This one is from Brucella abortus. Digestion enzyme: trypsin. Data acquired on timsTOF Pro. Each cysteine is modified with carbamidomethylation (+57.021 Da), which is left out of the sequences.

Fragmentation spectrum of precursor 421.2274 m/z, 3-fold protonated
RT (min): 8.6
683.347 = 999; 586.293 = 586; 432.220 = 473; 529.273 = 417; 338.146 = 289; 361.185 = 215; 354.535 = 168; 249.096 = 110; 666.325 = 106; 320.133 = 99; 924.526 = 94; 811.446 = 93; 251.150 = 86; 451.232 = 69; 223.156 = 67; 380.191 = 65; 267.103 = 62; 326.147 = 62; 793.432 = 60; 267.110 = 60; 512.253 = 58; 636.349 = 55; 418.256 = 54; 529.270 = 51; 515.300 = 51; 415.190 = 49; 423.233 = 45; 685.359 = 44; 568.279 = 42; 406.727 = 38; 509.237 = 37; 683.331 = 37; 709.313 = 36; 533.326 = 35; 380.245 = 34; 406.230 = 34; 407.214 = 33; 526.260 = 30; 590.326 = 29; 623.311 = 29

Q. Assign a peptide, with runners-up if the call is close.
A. AEHLKPGPAGER - 0.99

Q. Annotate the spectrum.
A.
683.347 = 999 [y7]; 586.293 = 586 [y6]; 432.220 = 473 [y4]; 529.273 = 417 [y5]; 338.146 = 289 [b3]; 361.185 = 215 [y3]; 354.535 = 168 [y10+++]; 249.096 = 110 [int(EH-H2O)]; 666.325 = 106 [y7-NH3]; 320.133 = 99 [b3-H2O]; 924.526 = 94 [y9]; 811.446 = 93 [y8]; 251.150 = 86 [int(HL)]; 451.232 = 69 [b4]; 223.156 = 67 [int(HL-CO)]; 380.191 = 65 [int(EHL)]; 267.103 = 62 [?]; 326.147 = 62 [?]; 793.432 = 60 [y8-H2O]; 267.110 = 60 [int(EH)]; 512.253 = 58 [y5-NH3]; 636.349 = 55 [?]; 418.256 = 54 [?]; 529.270 = 51 [?]; 515.300 = 51 [?]; 415.190 = 49 [y4-NH3]; 423.233 = 45 [a4]; 685.359 = 44 [?]; 568.279 = 42 [y6-H2O]; 406.727 = 38 [b8-H2O++]; 509.237 = 37 [int(PGPAGE)]; 683.331 = 37 [?]; 709.313 = 36 [?]; 533.326 = 35 [?]; 380.245 = 34 [?]; 406.230 = 34 [y8++]; 407.214 = 33 [b8-NH3++]; 526.260 = 30 [?]; 590.326 = 29 [?]; 623.311 = 29 [?]